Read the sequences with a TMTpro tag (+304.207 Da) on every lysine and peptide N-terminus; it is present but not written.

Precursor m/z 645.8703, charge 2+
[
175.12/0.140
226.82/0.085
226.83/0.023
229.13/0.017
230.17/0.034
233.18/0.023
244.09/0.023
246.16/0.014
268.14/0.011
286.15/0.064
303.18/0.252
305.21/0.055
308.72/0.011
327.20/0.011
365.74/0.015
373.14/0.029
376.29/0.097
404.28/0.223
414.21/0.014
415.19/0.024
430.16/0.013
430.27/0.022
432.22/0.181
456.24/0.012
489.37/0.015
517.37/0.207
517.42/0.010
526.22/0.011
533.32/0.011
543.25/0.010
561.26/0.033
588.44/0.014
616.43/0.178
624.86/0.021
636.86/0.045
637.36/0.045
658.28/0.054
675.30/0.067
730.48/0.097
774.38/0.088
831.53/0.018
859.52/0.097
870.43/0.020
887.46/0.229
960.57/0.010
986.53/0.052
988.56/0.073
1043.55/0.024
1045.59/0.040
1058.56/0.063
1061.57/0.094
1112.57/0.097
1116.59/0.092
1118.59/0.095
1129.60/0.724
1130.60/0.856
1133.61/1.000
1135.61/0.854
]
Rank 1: VLVNEEGAR
Reliability: 99%
PTMs: only the fixed ones; Calculated monoisotopic mass: 1289.7264 Da; Taxon: Bdellovibrio bacteriovorus; Measured neutral mass: 1289.726 Da; Order taken from the database: none
Assigned peaks: 175.12 = y1; 246.16 = y2; 303.18 = y3; 432.22 = y4; 561.26 = y5; 675.30 = y6; 774.38 = y7; 887.46 = y8; 404.28 = b1; 517.37 = b2; 616.43 = b3; 730.48 = b4; 859.52 = b5; 988.56 = b6; 1045.59 = b7; 229.13 = y2-NH3; 286.15 = y3-NH3; 414.21 = y4-H2O; 415.19 = y4-NH3; 543.25 = y5-H2O; 658.28 = y6-NH3; 870.43 = y8-NH3; 376.29 = a1; 489.37 = a2; 588.44 = a3; 831.53 = a5; 960.57 = a6; 636.86 = precursor-H2O^2; 637.36 = precursor-NH3^2; 327.20 = int(LVN); 373.14 = int(NEE); 430.16 = int(NEEG); 456.24 = int(LVNE); 305.21 = whole tag

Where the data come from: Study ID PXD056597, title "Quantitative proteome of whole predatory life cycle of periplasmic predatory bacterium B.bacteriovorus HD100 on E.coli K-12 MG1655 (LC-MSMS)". The material is from Bdellovibrio bacteriovorus HD100. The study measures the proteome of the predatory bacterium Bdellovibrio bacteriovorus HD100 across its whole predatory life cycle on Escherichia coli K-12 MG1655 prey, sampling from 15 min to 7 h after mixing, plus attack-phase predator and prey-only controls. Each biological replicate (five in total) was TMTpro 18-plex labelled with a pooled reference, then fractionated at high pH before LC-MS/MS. Recorded for this sample: strain: HD100 and K-12 MG1655; material: cell pellet; genotype: wild type; medium: Ca/HEPES buffer. Digestion was done with trypsin. The instrument used was Orbitrap Fusion Lumos.